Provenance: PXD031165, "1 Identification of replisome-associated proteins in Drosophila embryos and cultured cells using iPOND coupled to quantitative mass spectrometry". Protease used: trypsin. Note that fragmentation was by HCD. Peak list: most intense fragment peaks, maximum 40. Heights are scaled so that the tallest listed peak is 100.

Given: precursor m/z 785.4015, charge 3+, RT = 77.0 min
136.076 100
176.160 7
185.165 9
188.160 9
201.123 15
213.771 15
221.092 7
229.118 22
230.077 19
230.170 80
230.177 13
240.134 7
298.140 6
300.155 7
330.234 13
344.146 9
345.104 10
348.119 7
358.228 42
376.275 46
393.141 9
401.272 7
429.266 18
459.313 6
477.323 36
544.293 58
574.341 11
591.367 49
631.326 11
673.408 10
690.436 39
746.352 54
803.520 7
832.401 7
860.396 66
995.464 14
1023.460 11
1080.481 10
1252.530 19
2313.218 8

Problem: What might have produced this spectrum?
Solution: (tmt)-QADSDNYGGDLDAIVNTK(tmt) - 99%

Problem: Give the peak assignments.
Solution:
m/z 136.076: immonium Y
m/z 230.170: tag ion
m/z 860.396: b6
m/z 544.293: b3
m/z 746.352: b5
m/z 591.367: y3
m/z 376.275: y1
m/z 358.228: b1
m/z 690.436: y4
m/z 477.323: y2
m/z 229.118: internal-DL
m/z 1252.530: b10
m/z 230.077: internal-DN
m/z 429.266: b2
m/z 201.123: internal-DL-CO
m/z 995.464: a7
m/z 330.234: a1
m/z 1023.460: b7
m/z 631.326: b4
m/z 574.341: y3-NH3
m/z 1080.481: b8
m/z 673.408: y4-NH3
m/z 393.141: internal-DNY
m/z 344.146: internal-DLD
m/z 401.272: a2
m/z 803.520: y5
m/z 832.401: a6
m/z 300.155: internal-LDA
m/z 221.092: internal-YG
m/z 459.313: y2-H2O